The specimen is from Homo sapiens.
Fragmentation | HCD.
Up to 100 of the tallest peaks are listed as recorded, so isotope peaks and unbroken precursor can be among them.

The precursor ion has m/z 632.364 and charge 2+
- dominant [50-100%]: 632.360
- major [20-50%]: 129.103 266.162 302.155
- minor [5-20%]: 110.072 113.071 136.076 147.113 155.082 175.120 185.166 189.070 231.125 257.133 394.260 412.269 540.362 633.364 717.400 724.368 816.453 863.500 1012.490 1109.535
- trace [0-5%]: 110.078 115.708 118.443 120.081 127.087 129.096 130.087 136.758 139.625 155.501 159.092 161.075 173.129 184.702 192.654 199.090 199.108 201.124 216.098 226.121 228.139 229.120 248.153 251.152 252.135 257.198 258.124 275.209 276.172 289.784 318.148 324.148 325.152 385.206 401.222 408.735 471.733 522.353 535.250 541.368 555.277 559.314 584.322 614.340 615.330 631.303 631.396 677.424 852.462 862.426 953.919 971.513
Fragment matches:
147.11	y1
275.21	y2
412.27	y3
540.36	y4
677.42	y5
863.50	y6
189.07	b2
302.16	b3
401.22	b4
724.37	b6
852.46	b7
559.31	b9^2
129.10	y1-H2O
130.09	y1-NH3
257.20	y2-H2O
394.26	y3-H2O
522.35	y4-H2O
971.51	b8-H2O
161.08	a2
632.36	parent^2
110.07	immonium H
159.09	immonium W
541.37	y4 iso1
First choice: GMLVWHKHKK - 0.99
Calculated monoisotopic mass: 1262.7070 Da; Explained intensity: 55%; Bonds covered: 8 of 9; Neutral mass: 1262.713 Da